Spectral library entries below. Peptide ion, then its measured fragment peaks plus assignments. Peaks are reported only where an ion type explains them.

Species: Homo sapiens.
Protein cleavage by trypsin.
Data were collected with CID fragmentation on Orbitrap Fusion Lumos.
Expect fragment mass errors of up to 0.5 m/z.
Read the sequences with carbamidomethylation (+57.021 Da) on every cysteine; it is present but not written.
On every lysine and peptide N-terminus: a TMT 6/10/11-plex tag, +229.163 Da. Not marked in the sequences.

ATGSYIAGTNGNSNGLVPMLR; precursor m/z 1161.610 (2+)
• (459.33, 0.03) "b3"
• (499.35, 0.09) "y4-NH3"
• (516.32, 0.58) "y4"
• (518.33, 0.05) "a4"
• (528.30, 0.03) "b4-H2O"
• (546.33, 0.18) "b4"
• (615.42, 0.10) "y5"
• (681.43, 0.19) "a5"
• (691.34, 0.11) "b5-H2O"
• (709.45, 0.47) "b5"
• (785.51, 0.17) "y7"
• (794.50, 0.10) "a6"
• (822.52, 0.58) "b6"
• (882.62, 0.02) "y8-NH3"
• (893.64, 0.52) "b7"
• (899.62, 0.06) "y8"
• (950.59, 0.18) "b8"
• (951.47, 0.02) "b8 M+1"
• (968.56, 0.06) "y9-H2O"
• (986.58, 0.09) "y9"
• (987.55, 0.03) "y9 M+1"
• (1051.62, 0.11) "b9"
• (1100.62, 0.10) "y10"
• (1139.62, 0.16) "y11-H2O"
• (1222.54, 0.04) "b11"
• (1254.75, 0.03) "y12-NH3"
• (1271.69, 0.22) "y12"
• (1318.72, 0.03) "b12-H2O"
• (1336.72, 0.15) "b12"
• (1337.74, 0.05) "b12 M+1"
• (1354.71, 0.03) "y13-H2O"
• (1372.72, 0.18) "y13"
• (1412.66, 0.07) "y14-NH3"
• (1423.73, 0.05) "b13"
• (1429.78, 0.76) "y14"
• (1430.73, 0.04) "y14 M+1"
• (1483.73, 0.08) "y15-NH3"
• (1500.81, 1.00) "y15"
• (1501.78, 0.06) "y15 M+1"
• (1537.71, 0.11) "b14"
• (1594.79, 0.06) "b15"
• (1596.87, 0.06) "y16-NH3"
• (1613.90, 0.42) "y16"
• (1614.78, 0.03) "y16 M+1"
• (1679.91, 0.05) "a16"
• (1689.92, 0.04) "b16-H2O"
• (1690.86, 0.05) "b16-NH3"
• (1707.89, 0.30) "b16"
• (1708.87, 0.03) "b16 M+1"
• (1776.93, 0.15) "y17"
• (1779.00, 0.08) "a17"
• (1788.96, 0.07) "b17-H2O"
• (1789.96, 0.13) "b17-NH3"
• (1806.93, 0.91) "b17"
• (1808.12, 0.09) "b17 M+1"
• (1864.02, 0.07) "y18"
• (1920.95, 0.16) "y19"
ID confidence: firm, 99%

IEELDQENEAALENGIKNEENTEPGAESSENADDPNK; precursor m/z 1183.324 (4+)
• (587.47, 0.28) "y3"
• (588.45, 0.10) "y3 M+1"
• (702.46, 0.09) "y4"
• (703.41, 0.04) "y4 M+1"
• (817.53, 0.09) "y5"
• (818.48, 0.05) "y5 M+1"
• (830.78, 0.68) "y14^2+"
• (888.54, 0.08) "y6"
• (889.55, 0.02) "y6 M+1"
• (1002.66, 0.10) "y7"
• (1382.86, 0.10) "b10-H2O"
• (1421.56, 0.07) "b21^2+"
• (1472.07, 0.13) "b22^2+"
• (1536.71, 1.00) "b23^2+"
• (1659.84, 0.15) "y14"
• (1660.86, 0.17) "y14 M+1"
• (1714.00, 0.08) "b13"
• (1714.87, 0.07) "b13 M+1"
ID confidence: firm, 99%